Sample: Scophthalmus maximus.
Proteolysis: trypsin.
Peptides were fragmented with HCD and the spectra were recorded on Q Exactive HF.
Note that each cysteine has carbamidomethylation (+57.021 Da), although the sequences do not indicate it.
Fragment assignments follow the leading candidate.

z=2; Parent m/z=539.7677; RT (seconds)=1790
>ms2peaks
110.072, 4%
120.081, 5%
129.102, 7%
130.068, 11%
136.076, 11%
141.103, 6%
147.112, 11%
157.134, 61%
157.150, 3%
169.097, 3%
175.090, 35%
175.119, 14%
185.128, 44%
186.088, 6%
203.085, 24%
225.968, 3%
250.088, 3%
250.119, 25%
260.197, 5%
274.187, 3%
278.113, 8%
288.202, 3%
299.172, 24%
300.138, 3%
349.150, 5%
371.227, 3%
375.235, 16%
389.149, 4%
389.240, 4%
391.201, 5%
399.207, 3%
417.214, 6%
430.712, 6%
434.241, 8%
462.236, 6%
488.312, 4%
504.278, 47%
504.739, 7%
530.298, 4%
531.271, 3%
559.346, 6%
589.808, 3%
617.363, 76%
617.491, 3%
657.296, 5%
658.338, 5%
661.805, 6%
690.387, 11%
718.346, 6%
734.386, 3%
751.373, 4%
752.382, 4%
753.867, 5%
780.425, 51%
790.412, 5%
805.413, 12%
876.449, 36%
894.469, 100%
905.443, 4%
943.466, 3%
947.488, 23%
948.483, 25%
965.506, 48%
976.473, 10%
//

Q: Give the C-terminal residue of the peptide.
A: That is lysine (K).

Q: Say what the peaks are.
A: 129.102 (y1-18), 147.112 (y1), 175.090 (a2), 203.085 (b2), 260.197 (y2), 371.227 (y3-18), 389.149 (b4), 389.240 (y3), 488.312 (y4), 559.346 (y5), 690.387 (y6), 805.413 (y7), 876.449 (y8), 947.488 (y9)

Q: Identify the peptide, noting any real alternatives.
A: {"MAADMAVELK": "99%"}
Probable co-eluting peptide: LANYLETVR, charge 2, m/z 539.80; its peaks: 175.119 (y1), 185.128 (b2), 274.187 (y2), 299.172 (b3), 375.235 (y3), 462.236 (b4), 504.278 (y4), 617.363 (y5), 780.425 (y6), 894.469 (y7), 965.506 (y8)